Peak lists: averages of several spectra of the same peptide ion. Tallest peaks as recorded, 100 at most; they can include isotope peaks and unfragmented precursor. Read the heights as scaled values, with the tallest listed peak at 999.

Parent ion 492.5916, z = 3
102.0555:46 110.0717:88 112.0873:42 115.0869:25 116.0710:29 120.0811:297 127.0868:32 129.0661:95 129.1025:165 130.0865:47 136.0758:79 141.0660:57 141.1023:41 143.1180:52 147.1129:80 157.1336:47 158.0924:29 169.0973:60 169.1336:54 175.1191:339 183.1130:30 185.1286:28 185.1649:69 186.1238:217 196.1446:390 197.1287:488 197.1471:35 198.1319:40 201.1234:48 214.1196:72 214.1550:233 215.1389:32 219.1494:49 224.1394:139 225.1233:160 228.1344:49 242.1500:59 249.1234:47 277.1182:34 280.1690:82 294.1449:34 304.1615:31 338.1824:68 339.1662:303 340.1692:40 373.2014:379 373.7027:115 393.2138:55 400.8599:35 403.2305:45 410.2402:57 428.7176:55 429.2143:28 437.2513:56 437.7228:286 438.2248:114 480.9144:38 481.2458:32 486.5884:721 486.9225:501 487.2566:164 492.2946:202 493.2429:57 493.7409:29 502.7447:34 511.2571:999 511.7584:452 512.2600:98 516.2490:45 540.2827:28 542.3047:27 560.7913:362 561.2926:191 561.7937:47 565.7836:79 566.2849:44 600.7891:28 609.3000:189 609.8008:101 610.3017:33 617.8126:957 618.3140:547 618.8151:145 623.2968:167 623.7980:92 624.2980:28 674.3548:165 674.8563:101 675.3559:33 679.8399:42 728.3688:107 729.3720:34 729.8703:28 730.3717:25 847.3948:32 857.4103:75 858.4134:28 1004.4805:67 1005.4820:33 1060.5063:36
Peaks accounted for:
ion	m/z
immonium E	102.0555
immonium R-NH3	112.0873
immonium F	120.0811
y1-NH3	158.0924
y1	175.1191
internal NV-CO	186.1238
internal NV	214.1196
a2	214.1550
b2-H2O	224.1394
b2-NH3	225.1233
internal LN	228.1344
b2	242.1500
internal FE-CO	249.1234
internal FE	277.1182
y4(2+)	280.1690
y2	304.1615
b3-H2O	338.1824
b3-NH3	339.1662
b3-NH3 iso1	340.1692
y6(2+)	373.2014
y6(2+) iso1	373.7027
y3	403.2305
y7-H2O(2+)	428.7176
y7-H2O(2+) iso1	429.2143
b4-H2O	437.2513
y7(2+)	437.7228
y7(2+) iso1	438.2248
prec-H2O(3+)	486.5884
prec-H2O(3+) iso1	486.9225
prec-H2O(3+) iso2	487.2566
y8-NH3(2+)	502.7447
y8(2+)	511.2571
y8(2+) iso1	511.7584
y8(2+) iso2	512.2600
y4-NH3	542.3047
y9(2+)	560.7913
y9(2+) iso1	561.2926
y9(2+) iso2	561.7937
y10-NH3(2+)	609.3000
y10-NH3(2+) iso1	609.8008
y10-NH3(2+) iso2	610.3017
y10(2+)	617.8126
y10(2+) iso1	618.3140
y10(2+) iso2	618.8151
y11(2+)	674.3548
y11(2+) iso1	674.8563
y11(2+) iso2	675.3559
y6-NH3	728.3688
y6-NH3 iso1	729.3720
y6-NH3 iso2	730.3717
y7-NH3	857.4103
y7-NH3 iso1	858.4134
y8-NH3	1004.4805
y8-NH3 iso1	1005.4820
Peptide: QLNVFEGERVER, 0.99
Calculated monoisotopic mass: 1474.7528 Da
Protein's organism: Escherichia coli
Order not shown by the fragments: G7-E8

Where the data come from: Sample: Escherichia coli. Frag. method: HCD.